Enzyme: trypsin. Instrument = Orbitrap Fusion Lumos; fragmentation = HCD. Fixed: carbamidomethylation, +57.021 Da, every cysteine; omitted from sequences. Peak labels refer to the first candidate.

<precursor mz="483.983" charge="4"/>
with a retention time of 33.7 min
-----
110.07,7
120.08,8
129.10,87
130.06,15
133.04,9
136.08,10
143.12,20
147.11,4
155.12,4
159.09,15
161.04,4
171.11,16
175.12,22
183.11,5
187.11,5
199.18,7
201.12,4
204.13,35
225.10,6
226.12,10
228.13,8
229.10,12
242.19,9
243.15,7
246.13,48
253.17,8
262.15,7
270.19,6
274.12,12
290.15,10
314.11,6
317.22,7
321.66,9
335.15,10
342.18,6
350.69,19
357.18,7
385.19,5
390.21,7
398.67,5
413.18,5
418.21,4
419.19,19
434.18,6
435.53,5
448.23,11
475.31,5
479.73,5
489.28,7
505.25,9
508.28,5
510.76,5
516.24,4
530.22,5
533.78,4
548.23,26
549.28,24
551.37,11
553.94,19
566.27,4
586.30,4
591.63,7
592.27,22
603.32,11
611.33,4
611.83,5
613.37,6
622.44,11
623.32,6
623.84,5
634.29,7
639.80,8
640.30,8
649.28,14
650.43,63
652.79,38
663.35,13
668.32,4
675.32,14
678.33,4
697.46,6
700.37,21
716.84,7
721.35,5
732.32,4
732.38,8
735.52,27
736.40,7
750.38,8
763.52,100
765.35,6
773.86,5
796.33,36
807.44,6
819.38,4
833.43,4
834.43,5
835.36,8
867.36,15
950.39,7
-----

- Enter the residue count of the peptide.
  Its length is 15 residues.

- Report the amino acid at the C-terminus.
  Arginine, symbol R.

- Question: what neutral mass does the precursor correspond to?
  Evaluating 4 × (m/z − 1.00728) gives 1931.903 Da.

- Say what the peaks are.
  133.04 (a(1)), 159.09 (imm. W), 175.12 (y(1)), 246.13 (a(2)), 274.12 (b(2)), 290.15 (y(2)), 419.19 (y(3)), 435.53 (y(10)^3), 479.73 (parent-NH3^4), 516.24 (y(12)^3), 530.22 (y(4)-H2O), 548.23 (y(4)), 553.94 (y(13)^3), 591.63 (y(14)^3), 611.33 (b(5)-H2O), 649.28 (y(5)), 652.79 (y(10)^2), 716.84 (y(11)^2), 765.35 (y(12)-NH3^2), 773.86 (y(12)^2), 835.36 (y(6)), 950.39 (y(7))

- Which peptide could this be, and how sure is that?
  CLLNKPEKDWTEEDR
Estimated confidence: very strong

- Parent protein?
  MICAL-like protein 1 (MICALL1, Q8N3F8), residues 764 to 778.

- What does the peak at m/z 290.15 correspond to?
  The signal at m/z 290.15 is annotated y(2): the last 2 residues (DR), charge 1+.

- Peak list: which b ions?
  b2.